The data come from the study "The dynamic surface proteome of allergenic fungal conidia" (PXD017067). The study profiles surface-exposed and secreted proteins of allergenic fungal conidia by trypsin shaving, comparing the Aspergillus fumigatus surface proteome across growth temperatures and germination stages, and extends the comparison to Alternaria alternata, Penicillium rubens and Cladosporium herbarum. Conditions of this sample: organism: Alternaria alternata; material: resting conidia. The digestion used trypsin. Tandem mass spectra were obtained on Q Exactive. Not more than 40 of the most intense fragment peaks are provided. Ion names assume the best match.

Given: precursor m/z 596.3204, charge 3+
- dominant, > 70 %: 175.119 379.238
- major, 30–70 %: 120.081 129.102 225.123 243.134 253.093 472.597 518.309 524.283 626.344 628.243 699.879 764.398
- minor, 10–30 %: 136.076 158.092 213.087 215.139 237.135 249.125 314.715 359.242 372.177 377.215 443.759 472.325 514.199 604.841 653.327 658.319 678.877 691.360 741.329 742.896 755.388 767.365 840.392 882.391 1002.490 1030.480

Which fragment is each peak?
175.12,y1
359.24,y3
472.33,y4
314.72,y5^2
379.24,y6^2
443.76,y7^2
472.60,y11^3
243.13,b2
372.18,b3
1030.48,b8
658.32,b10^2
158.09,y1-NH3
626.34,y10-NH3^2
699.88,y11-NH3^2
764.40,y12-NH3^2
225.12,b2-H2O
215.14,a2
1002.49,a8
120.08,imm F

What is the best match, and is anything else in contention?
[+42.0106]-SIEFPREEERILAR
ID confidence: 99%
Competing matches: nothing close
Looks chimeric with: HDGGFNIVHLKDAVDNEFTTR/4 at m/z 597.04, with b2 253.09, y3 377.22, y4 524.28, y5 653.33, b7 741.33, y6 767.37, y7 882.39